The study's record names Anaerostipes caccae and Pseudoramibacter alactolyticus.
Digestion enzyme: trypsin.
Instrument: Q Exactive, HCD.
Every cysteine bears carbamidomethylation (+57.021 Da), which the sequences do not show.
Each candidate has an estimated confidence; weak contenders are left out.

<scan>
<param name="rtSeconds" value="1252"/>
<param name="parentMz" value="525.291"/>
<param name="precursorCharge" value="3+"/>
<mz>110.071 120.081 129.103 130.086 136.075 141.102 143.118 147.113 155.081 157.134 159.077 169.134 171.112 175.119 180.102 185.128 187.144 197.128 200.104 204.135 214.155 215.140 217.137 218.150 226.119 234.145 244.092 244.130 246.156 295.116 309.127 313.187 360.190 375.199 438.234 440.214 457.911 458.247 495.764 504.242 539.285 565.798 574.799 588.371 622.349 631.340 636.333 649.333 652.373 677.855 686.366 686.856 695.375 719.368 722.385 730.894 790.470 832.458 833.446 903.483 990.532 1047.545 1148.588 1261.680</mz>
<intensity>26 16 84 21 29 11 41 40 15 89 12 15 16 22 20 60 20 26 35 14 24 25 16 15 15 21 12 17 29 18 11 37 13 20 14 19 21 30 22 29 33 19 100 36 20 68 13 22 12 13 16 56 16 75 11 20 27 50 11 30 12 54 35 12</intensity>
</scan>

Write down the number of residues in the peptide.
15 amino acid residues.

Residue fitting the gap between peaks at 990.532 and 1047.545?
The step is 57.013; glycine (G) has residue mass 57.021 and matches it.

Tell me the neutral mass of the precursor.
1572.851 Da = 3 × (m/z − 1.00728).

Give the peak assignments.
y1 at 175.12, y2 at 246.16, y3 at 375.20, y4 at 504.24, y6 at 719.37, y6++ at 360.19, y7 at 832.46, y8 at 903.48, y9 at 990.53, y9++ at 495.76, y10 at 1047.55, y11 at 1148.59, y11++ at 574.80, y12 at 1261.68, y12++ at 631.34, y13++ at 695.38, y14++ at 730.89, b2 at 185.13, b3 at 313.19, y11-H2O++ at 565.80, y13-H2O++ at 686.37, y13-NH3++ at 686.86, y14-NH3++ at 722.39, a2 at 157.13, int(TG) at 159.08, int(LT-CO) at 187.14, int(LT-H2O) at 197.13, int(AQ) at 200.10, int(LT) at 215.14

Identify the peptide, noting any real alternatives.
{"LAQLTGSALSKEEAR": 0.99}

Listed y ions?
y1, y2, y3, y4, y6, y7, y8, y9, y10, y11, y12, y13 and y14.

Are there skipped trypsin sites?
n = 1; after K11.

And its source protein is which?
Aconitase domain protein (ANACAC_01202, B0MCB1, Anaerostipes caccae), residues 26 to 40.

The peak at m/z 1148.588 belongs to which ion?
m/z 1148.588 is identified as y11, representing the last 11 residues (TGSALSKEEAR), charge 1+.